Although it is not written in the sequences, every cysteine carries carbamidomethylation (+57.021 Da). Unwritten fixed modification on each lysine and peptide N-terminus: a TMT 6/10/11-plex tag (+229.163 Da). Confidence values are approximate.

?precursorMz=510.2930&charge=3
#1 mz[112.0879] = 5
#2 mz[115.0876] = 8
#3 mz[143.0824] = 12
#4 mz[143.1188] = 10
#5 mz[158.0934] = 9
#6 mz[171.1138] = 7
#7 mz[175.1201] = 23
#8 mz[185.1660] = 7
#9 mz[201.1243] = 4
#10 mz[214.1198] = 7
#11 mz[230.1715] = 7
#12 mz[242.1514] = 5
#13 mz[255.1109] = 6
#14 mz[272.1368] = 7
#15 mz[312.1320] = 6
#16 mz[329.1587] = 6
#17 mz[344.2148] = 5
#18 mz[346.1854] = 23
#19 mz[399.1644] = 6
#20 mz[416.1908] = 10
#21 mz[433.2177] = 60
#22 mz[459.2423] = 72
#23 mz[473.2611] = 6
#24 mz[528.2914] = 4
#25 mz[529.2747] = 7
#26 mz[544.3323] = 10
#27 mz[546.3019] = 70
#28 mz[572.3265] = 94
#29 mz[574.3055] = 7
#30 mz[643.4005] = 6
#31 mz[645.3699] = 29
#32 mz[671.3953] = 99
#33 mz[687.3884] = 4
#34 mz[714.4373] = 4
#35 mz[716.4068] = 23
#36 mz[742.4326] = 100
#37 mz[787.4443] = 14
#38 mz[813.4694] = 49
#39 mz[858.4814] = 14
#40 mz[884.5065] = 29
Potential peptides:
1) NDLVAAAVLSGNR - confident, 99%
Molecular formula: C62[13C]4H114N19[15N]O21
Calculated monoisotopic mass: 1527.8572 Da
Mass error: -0.0 ppm
Explained intensity: 95%
Taxon: Cupriavidus necator
Order not shown by the fragments: G11-N12
Explained peaks:
  175.1201 y1
  346.1854 y3
  433.2177 y4
  546.3019 y5
  645.3699 y6
  716.4068 y7
  787.4443 y8
  858.4814 y9
  344.2148 b1
  459.2423 b2
  572.3265 b3
  671.3953 b4
  742.4326 b5
  813.4694 b6
  884.5065 b7
  158.0934 y1-NH3
  272.1368 y2-NH3
  329.1587 y3-NH3
  416.1908 y4-NH3
  528.2914 y5-H2O
  529.2747 y5-NH3
  544.3323 a3
  643.4005 a4
  714.4373 a5
  115.0876 internal AA-CO
  143.0824 internal AA
  143.1188 internal VA-CO
  171.1138 internal VA
  201.1243 internal LS
  214.1198 internal AAA
  242.1514 internal VAA
  112.0879 Imm-R-NH3
  230.1715 cleaved tag

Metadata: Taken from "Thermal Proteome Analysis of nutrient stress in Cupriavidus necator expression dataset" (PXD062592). The sample was taken from Cupriavidus necator H16. Experimental condition: strain: H16; material: cells. Enzyme used for proteolysis: trypsin. For these measurements the instrument was Q Exactive. Fragments with a clear isotope pattern were recalculated as singly charged ions.